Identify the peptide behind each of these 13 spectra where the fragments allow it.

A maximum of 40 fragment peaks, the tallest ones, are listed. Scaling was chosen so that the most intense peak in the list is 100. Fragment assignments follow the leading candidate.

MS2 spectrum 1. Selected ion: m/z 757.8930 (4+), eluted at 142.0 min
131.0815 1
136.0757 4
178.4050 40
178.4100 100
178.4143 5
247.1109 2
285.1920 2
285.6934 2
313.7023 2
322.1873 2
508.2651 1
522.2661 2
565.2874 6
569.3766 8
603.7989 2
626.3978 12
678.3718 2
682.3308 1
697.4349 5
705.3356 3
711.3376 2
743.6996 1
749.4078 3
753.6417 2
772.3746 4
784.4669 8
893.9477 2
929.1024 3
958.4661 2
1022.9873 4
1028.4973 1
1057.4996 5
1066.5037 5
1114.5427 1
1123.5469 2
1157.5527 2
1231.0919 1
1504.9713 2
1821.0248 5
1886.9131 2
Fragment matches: y5 = 569.38; y5^2+ = 285.19; y6 = 626.40; y6^2+ = 313.70; y7 = 697.43; y8 = 784.47; b10^2+ = 522.27; b11^2+ = 603.80; b17^2+ = 893.95; b18^2+ = 958.47; b19^2+ = 1022.99; b19^3+ = 682.33; b20^2+ = 1066.50; b20^3+ = 711.34; b20-18^2+ = 1057.50; b21-17^2+ = 1114.54; b22-18^2+ = 1157.55; prec-17^4+ = 753.64; Y immonium = 136.08
Match: LEIHGGPPQNYIASHTAEESLSAGPAILR
Posterior probability: 90%

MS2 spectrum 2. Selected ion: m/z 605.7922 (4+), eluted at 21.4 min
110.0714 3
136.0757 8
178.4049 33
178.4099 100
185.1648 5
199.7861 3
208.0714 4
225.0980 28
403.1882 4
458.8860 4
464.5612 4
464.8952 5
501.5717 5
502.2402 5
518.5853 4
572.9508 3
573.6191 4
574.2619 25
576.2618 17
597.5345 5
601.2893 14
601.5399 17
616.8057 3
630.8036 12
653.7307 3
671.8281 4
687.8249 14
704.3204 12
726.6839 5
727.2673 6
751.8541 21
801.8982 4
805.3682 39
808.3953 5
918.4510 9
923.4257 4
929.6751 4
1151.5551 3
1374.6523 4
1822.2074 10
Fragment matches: y5 = 576.26; y6 = 704.32; y7 = 805.37; y7^2+ = 403.19; y8 = 918.45; b2 = 225.10; b10^2+ = 574.26; b11^2+ = 630.80; b12 = 1374.65; b12^2+ = 687.82; b12^3+ = 458.89; b13^2+ = 751.85; b13^3+ = 501.57; b14^2+ = 808.40; b15^3+ = 572.95; prec-18^4+ = 601.29; prec-17^4+ = 601.54; H immonium = 110.07; Y immonium = 136.08
Match: SHPPLHEYADLNQLTQGDQEK
Posterior probability: 90%

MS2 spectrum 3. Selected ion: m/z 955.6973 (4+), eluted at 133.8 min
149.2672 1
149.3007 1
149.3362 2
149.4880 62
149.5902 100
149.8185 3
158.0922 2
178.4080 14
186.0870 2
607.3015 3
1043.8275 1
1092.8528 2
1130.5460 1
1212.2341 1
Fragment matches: y5 = 607.30; y30^3+ = 1212.23; b2 = 186.09; a2 = 158.09
Match: NADMLFSIHPMDGSLLVWHVDWLDEYQPGMFR
Posterior probability: 60%

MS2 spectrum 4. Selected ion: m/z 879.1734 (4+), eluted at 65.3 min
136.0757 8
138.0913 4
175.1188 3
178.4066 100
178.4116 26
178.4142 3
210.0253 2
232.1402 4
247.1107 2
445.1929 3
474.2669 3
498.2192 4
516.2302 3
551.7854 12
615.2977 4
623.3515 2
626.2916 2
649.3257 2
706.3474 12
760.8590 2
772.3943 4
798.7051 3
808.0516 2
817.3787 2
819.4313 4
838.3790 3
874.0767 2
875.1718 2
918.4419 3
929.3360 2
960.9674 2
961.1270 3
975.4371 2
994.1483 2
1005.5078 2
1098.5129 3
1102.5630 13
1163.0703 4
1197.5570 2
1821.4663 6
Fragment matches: y1 = 175.12; y2 = 232.14; y6 = 649.33; y7 = 706.35; y8 = 819.43; y9 = 1005.51; y10 = 1102.56; y10^2+ = 551.79; b4 = 445.19; b5 = 516.23; b6 = 615.30; b5-18 = 498.22; b23-18^2+ = 1197.56; Y immonium = 136.08
Match: DDLTAVQGTTPYTHSNPGTPINMPWLGSTQTGR
Posterior probability: 90%

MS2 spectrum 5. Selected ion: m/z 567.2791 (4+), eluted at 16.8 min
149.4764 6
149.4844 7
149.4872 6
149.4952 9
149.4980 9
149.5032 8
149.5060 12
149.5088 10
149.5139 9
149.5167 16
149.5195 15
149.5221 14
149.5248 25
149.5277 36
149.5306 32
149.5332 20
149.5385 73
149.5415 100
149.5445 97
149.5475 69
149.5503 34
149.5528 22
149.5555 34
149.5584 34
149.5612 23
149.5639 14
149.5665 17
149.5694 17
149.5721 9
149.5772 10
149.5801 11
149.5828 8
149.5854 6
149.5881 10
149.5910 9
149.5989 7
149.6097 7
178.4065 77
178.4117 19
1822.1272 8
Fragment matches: nothing assigned
Match: NHILPPM[+15.9949]DHSTISLQM[+15.9949]GTNK
Posterior probability: 60%

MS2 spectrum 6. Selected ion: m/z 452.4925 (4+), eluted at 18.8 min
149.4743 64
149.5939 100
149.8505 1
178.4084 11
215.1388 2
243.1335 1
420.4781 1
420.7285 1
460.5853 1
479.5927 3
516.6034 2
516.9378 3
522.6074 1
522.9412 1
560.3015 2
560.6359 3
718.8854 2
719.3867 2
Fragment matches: y12^3+ = 460.59; y13^2+ = 718.89; y13^3+ = 479.59; y14^3+ = 522.61; y15^3+ = 560.30; y15^4+ = 420.48; y15^4+ 13C = 420.73; y14^3+ 13C = 522.94; y15^3+ 13C = 560.64; y13^2+ 13C = 719.39
Match: GALEGPFTHRPEPGTLK
Posterior probability: 90%

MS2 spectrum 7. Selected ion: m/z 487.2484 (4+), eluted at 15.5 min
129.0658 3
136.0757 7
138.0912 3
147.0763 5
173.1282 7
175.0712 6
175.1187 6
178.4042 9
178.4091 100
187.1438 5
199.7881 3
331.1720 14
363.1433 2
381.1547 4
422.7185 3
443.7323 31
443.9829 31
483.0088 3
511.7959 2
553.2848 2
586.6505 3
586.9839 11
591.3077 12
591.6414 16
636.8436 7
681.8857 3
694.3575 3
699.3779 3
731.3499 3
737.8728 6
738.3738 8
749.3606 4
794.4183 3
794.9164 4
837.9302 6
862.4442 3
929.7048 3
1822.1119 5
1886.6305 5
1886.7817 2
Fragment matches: y1 = 175.12; y9^2+ = 511.80; y11^2+ = 636.84; y12^2+ = 694.36; y13^2+ = 737.87; y14^2+ = 794.42; y15^2+ = 837.93; y16^3+ = 591.31; y16^4+ = 443.73; b2 = 175.07; a2 = 147.08; Y immonium = 136.08; y16^4+ 13C = 443.98; y16^3+ 13C = 591.64; y13^2+ 13C = 738.37; y14^2+ 13C = 794.92
Match: SSPSLSDSYSHLSGRPIR
Posterior probability: 90%

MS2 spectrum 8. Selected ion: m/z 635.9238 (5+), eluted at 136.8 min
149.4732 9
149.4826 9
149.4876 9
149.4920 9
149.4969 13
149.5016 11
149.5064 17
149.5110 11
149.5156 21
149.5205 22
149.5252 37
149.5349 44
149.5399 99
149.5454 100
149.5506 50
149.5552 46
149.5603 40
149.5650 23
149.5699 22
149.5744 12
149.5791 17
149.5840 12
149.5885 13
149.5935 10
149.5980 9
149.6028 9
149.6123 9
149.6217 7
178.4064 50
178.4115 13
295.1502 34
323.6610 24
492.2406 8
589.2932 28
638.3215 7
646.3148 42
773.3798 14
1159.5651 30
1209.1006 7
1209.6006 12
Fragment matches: y4 = 492.24; y5 = 589.29; y5^2+ = 295.15; y6 = 646.31; y6^2+ = 323.66; b11^2+ = 638.32; b21^2+ = 1159.57; b21^3+ = 773.38; b22^2+ = 1209.10; b22^2+ 13C = 1209.60
Match: IPDRPYSLFEGMAGAIHFLSDVLGPETSR
Posterior probability: 60%

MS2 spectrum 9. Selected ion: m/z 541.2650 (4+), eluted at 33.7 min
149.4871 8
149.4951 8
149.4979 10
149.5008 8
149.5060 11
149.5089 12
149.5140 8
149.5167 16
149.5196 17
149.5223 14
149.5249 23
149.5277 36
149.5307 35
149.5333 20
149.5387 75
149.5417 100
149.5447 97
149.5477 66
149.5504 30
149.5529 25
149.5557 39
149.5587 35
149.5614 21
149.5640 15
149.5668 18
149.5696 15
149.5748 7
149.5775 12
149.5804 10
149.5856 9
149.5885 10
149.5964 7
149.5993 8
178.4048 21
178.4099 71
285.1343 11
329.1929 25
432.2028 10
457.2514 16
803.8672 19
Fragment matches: y3 = 329.19; y4 = 457.25; b2 = 285.13; b3 = 432.20; b14^2+ = 803.87
Match: FHFPPLDTHSPTNDVQPGR
Posterior probability: 90%

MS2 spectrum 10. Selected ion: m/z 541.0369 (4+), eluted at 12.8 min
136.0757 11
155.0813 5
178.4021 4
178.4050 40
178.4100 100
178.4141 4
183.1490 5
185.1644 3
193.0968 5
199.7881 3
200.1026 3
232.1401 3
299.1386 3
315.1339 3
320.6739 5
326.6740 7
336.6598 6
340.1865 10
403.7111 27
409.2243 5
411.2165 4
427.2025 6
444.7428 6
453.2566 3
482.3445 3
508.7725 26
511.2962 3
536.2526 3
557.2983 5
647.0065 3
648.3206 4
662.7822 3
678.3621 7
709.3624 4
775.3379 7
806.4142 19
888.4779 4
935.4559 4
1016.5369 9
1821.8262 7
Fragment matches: y6^2+ = 326.67; y7 = 709.36; y8 = 806.41; y8^2+ = 403.71; y9 = 935.46; b9^2+ = 409.22; b10 = 888.48; b10^2+ = 444.74; b11 = 1016.54; b11^2+ = 508.77; b12^2+ = 557.30; b14^2+ = 678.36; int(PLE) = 340.19
Match: GHGRPAAAVAQPLEPGPGPPER
Posterior probability: 90%

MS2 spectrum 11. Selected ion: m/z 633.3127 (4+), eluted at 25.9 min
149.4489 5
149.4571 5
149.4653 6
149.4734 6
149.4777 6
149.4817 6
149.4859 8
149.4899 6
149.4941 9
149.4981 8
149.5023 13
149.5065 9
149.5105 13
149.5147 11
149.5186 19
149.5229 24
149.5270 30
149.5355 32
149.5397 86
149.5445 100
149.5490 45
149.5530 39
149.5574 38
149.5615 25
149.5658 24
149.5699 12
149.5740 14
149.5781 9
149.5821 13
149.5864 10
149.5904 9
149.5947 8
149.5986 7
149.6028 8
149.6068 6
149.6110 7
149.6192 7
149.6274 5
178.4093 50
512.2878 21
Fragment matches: y10^2+ = 512.29
Match: EEHQGENLDENLVPVAAAEGRPR
Posterior probability: 60%

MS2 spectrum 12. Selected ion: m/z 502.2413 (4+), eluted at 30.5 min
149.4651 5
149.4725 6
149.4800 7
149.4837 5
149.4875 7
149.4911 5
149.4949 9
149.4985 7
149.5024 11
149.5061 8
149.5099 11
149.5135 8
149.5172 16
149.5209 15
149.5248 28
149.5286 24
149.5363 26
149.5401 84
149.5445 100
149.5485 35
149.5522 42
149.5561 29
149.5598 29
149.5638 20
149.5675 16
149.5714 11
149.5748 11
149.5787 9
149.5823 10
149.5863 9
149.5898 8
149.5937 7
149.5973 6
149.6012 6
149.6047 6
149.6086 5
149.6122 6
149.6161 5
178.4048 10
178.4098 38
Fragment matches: nothing assigned
Match: FLGFVDTEEM[+15.9949]TGTHLHR
Posterior probability: 60%

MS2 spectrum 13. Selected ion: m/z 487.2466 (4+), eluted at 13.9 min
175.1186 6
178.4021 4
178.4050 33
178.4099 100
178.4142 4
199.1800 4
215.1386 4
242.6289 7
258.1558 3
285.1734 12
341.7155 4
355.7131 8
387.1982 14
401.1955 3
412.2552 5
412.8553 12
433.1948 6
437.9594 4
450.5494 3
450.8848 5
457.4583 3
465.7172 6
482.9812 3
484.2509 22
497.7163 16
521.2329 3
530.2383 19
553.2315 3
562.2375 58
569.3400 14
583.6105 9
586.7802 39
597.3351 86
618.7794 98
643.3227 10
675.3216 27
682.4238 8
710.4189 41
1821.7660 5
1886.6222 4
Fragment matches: y1 = 175.12; y6^2+ = 433.19; y7^2+ = 497.72; y8^2+ = 562.24; y9^2+ = 618.78; y9^3+ = 412.86; y10^2+ = 675.32; y10^3+ = 450.55; b2 = 258.16; b3 = 387.20; b4 = 484.25; b4^2+ = 242.63; b5 = 597.34; b6 = 710.42; b6^2+ = 355.71; b7^2+ = 412.26; y6-64^2+ = 401.20; y7-64^2+ = 465.72; y8-64^2+ = 530.24; y8-18^2+ = 553.23; y9-64^2+ = 586.78; y10-64^2+ = 643.32; a5 = 569.34; a6 = 682.42
Match: TREPLILEEEREM[+15.9949]ER
Posterior probability: 99%

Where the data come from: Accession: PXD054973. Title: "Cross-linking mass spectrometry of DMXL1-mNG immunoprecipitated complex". The sample was sourced from Homo sapiens. Cross-linking mass spectrometry was used to capture protein interactions within the DMXL1 complex, which relates to V-ATPase. DMXL1 tagged with mNeonGreen was affinity-purified from U2OS cells and the immune complexes were cross-linked on beads with DSSO. Experimental condition: strain: U2OS; material: cells; genotype: DMXL1-mNeonGreen tagged; extract: anti-mNeonGreen immunoprecipitate, DSSO cross-linked peptides. Proteins were digested with trypsin. Fragmentation by HCD; spectra measured on Orbitrap Fusion Lumos.